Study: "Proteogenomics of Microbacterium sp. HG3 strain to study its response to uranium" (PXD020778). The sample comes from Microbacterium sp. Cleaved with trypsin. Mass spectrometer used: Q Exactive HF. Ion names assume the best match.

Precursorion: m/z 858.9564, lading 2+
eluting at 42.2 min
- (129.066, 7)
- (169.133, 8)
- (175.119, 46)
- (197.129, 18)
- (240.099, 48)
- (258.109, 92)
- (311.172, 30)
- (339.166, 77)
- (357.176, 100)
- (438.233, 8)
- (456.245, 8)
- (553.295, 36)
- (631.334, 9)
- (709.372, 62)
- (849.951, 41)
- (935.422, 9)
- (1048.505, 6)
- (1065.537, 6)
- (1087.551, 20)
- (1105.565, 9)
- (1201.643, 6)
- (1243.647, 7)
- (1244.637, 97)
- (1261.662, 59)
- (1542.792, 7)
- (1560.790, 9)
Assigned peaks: y1 175.119 | y5 709.372 | y8 1065.537 | y10 1261.662 | y10^2 631.334 | b2 258.109 | b3 357.176 | b4 456.245 | b5 553.295 | b13 1542.792 | y7-NH3 935.422 | y8-NH3 1048.505 | y10-H2O 1243.647 | y10-NH3 1244.637 | b2-H2O 240.099 | b3-H2O 339.166 | b4-H2O 438.233 | prec-H2O^2 849.951 | internal VP-CO 169.133 | internal VP 197.129
Rank 1: EQVVPVIQDTYNRR, probability 75%; EQVVPVLQDTYNRR, probability 25%
The I/L forms fit the peaks equally well.